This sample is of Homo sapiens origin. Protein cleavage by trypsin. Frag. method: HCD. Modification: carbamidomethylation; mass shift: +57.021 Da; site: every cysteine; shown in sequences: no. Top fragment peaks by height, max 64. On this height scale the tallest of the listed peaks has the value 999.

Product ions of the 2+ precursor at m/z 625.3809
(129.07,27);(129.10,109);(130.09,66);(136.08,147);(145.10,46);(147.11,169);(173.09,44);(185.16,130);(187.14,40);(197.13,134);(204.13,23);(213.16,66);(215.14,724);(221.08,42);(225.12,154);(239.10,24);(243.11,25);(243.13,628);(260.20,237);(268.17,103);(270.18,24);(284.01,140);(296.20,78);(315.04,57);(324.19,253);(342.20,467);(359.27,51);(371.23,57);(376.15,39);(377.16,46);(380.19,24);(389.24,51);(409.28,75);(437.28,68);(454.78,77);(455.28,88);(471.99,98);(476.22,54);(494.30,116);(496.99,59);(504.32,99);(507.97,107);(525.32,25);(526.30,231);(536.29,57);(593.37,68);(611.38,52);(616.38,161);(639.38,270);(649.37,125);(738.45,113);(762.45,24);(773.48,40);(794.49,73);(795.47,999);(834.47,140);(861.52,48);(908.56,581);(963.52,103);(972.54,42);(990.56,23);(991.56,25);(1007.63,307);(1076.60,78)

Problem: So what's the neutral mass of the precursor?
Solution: 1248.747 Da; that is (m/z − 1.00728) times 2.

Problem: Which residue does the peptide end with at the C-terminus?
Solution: Lysine [K].

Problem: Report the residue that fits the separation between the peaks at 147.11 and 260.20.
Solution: A residue mass of 113.08, that of leucine or isoleucine (L/I), matches the observed gap of 113.09.

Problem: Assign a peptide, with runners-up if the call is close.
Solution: EIVIGVLHQ[Deamidated]LK
ID confidence: near certain

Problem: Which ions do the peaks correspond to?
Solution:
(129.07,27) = ?;(129.10,109) = y1-H2O;(130.09,66) = y1-NH3;(136.08,147) = ?;(145.10,46) = ?;(147.11,169) = y1;(173.09,44) = ?;(185.16,130) = internal IV-CO;(187.14,40) = ?;(197.13,134) = ?;(204.13,23) = ?;(213.16,66) = internal IV;(215.14,724) = a2;(221.08,42) = ?;(225.12,154) = b2-H2O;(239.10,24) = ?;(243.11,25) = ?;(243.13,628) = b2;(260.20,237) = y2;(268.17,103) = ?;(270.18,24) = internal VIG;(284.01,140) = ?;(296.20,78) = ?;(315.04,57) = ?;(324.19,253) = b3-H2O;(342.20,467) = b3;(359.27,51) = ?;(371.23,57) = y3-H2O;(376.15,39) = ?;(377.16,46) = ?;(380.19,24) = internal LHQ[Deamidated];(389.24,51) = y3;(409.28,75) = ?;(437.28,68) = b4-H2O;(454.78,77) = y8^2;(455.28,88) = b4;(471.99,98) = ?;(476.22,54) = ?;(494.30,116) = b5-H2O;(496.99,59) = ?;(504.32,99) = y9^2;(507.97,107) = ?;(525.32,25) = ?;(526.30,231) = y4;(536.29,57) = ?;(593.37,68) = b6-H2O;(611.38,52) = b6;(616.38,161) = precursor-H2O^2;(639.38,270) = y5;(649.37,125) = ?;(738.45,113) = y6;(762.45,24) = ?;(773.48,40) = ?;(794.49,73) = ?;(795.47,999) = y7;(834.47,140) = ?;(861.52,48) = b8;(908.56,581) = y8;(963.52,103) = ?;(972.54,42) = ?;(990.56,23) = b9;(991.56,25) = b9 iso1;(1007.63,307) = y9;(1076.60,78) = ?

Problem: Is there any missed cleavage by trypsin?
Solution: Missed cleavages: none.

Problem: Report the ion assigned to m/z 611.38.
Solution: The peak at m/z 611.38 comes from b6, that is, the first 6 residues (EIVIGV), charge 1+.